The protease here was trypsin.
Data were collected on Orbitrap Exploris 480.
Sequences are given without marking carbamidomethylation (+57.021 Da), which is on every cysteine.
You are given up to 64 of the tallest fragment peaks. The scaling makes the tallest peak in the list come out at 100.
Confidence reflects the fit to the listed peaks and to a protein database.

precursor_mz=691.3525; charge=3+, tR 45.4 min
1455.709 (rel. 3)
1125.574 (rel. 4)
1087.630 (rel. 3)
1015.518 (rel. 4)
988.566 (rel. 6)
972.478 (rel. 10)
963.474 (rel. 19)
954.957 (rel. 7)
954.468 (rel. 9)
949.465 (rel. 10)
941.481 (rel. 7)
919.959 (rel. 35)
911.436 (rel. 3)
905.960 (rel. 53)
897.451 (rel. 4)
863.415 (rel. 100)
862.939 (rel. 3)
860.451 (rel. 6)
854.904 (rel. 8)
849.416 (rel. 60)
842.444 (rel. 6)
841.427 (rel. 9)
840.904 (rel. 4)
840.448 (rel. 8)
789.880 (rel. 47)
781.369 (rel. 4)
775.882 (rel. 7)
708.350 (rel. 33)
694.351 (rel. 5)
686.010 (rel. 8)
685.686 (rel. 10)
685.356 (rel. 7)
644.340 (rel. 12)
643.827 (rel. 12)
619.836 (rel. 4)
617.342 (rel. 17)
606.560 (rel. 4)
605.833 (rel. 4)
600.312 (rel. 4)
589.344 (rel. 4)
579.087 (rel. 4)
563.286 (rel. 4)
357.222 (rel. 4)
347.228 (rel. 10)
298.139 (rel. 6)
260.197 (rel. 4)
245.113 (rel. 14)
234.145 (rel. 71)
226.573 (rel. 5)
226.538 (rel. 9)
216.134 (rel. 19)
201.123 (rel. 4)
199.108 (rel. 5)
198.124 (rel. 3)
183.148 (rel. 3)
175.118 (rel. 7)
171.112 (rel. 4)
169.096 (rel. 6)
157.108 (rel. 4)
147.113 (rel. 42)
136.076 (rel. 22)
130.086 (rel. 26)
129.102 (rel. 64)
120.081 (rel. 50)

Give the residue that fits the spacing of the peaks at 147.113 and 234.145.
For a gap of 87.032, the match is serine (S), with residue mass 87.032.

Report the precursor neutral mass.
Using (m/z − 1.00728) × 3, the mass is 2071.036 Da.

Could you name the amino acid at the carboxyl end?
The residue is lysine (K).

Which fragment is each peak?
147.113 is y1, 234.145 is y2, 347.228 is y3, 1455.709 is y12, 357.222 is b3, 617.342 is b5, 1015.518 is b9, 643.827 is b11^2+, 708.350 is b12^2+, 789.880 is b13^2+, 863.415 is b14^2+, 919.959 is b15^2+, 963.474 is b16^2+, 129.102 is y1-H2O, 130.086 is y1-NH3, 216.134 is y2-H2O, 849.416 is y14-H2O^2+, 949.465 is y16-H2O^2+, 600.312 is b5-NH3, 781.369 is b13-NH3^2+, 854.904 is b14-NH3^2+, 911.436 is b15-NH3^2+, 954.468 is b16-H2O^2+, 954.957 is b16-NH3^2+, 589.344 is a5, 169.096 is internal PA, 201.123 is internal IS, 120.081 is F immonium, 136.076 is Y immonium

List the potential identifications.
RISPYPATERDEYFISK - very strong

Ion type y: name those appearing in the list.
y1, y2, y3 and y12.

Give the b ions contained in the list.
b3, b5, b9, b11, b12, b13, b14, b15 and b16.